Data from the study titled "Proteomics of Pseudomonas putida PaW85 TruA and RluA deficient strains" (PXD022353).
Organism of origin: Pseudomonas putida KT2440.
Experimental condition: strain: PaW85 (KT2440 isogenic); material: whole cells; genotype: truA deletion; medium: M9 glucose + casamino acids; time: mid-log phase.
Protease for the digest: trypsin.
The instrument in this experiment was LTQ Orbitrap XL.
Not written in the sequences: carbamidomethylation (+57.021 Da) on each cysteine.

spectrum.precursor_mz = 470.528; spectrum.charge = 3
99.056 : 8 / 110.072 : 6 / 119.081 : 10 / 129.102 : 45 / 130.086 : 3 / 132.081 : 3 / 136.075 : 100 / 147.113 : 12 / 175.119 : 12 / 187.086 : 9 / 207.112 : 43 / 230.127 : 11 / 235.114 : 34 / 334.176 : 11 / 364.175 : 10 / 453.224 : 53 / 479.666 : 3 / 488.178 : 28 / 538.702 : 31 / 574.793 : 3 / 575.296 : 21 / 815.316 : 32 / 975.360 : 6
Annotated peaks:
* 110.07 = H immonium
* 136.08 = Y immonium
* 175.12 = y1
* 207.11 = a2
* 334.18 = b3
* 479.67 = y8-NH3^2+
* 488.18 = y8^2+
* 538.70 = y9^2+
* 815.32 = y7
* 975.36 = y8
Assignment: YAVTCGGCDNHR (prob. 0.90)
Modifications: only the fixed ones
Formula: C55H84N20O20S2
Monoisotopic mass: 1408.5612 Da
Intensity explained: 55%
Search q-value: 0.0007
Protein's organism: Pseudomonas putida
Order not fixed by the main ion series: Y1-V3, G6-H11